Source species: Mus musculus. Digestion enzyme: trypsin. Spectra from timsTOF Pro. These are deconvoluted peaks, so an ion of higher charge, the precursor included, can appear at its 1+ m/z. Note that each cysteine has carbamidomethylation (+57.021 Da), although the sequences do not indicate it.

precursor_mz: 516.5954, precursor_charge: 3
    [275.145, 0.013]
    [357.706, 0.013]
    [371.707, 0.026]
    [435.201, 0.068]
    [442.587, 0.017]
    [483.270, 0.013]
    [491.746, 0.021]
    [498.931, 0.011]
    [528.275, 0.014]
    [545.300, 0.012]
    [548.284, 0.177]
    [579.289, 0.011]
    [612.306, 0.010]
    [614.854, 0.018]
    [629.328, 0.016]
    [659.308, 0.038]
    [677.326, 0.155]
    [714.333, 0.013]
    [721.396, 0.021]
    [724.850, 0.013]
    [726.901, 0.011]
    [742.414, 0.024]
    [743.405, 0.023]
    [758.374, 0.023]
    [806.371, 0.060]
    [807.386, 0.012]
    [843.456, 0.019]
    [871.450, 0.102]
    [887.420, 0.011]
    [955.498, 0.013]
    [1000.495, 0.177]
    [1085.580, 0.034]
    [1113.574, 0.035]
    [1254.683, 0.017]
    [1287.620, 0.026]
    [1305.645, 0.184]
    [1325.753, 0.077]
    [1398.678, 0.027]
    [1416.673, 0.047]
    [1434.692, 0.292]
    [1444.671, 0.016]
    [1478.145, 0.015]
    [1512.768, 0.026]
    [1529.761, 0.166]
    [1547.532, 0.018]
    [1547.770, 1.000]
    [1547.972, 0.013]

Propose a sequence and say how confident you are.
IEREK[hydroxyisobutyryl]EELMER (confidence 0.90)

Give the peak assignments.
371.71 is b5 2+; 435.20 is y3; 491.75 is b7-H2O 2+; 528.28 is b4; 548.28 is y4; 629.33 is int(EREK[hydroxyisobutyryl]); 659.31 is y5-H2O; 677.33 is y5; 742.41 is b5; 806.37 is y6; 843.46 is a6; 871.45 is b6; 1000.50 is b7; 1085.58 is a8; 1113.57 is b8; 1287.62 is y9-H2O; 1305.65 is y9; 1416.67 is y10-H2O; 1434.69 is y10; 1547.77 is prec

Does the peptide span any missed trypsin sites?
1 altogether: after R3.

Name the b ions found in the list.
b4, b5, b6, b7 and b8.

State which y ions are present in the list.
y3, y4, y5, y6, y9 and y10.

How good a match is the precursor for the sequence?
Calculated m/z: 516.5960; error: -1.1 ppm.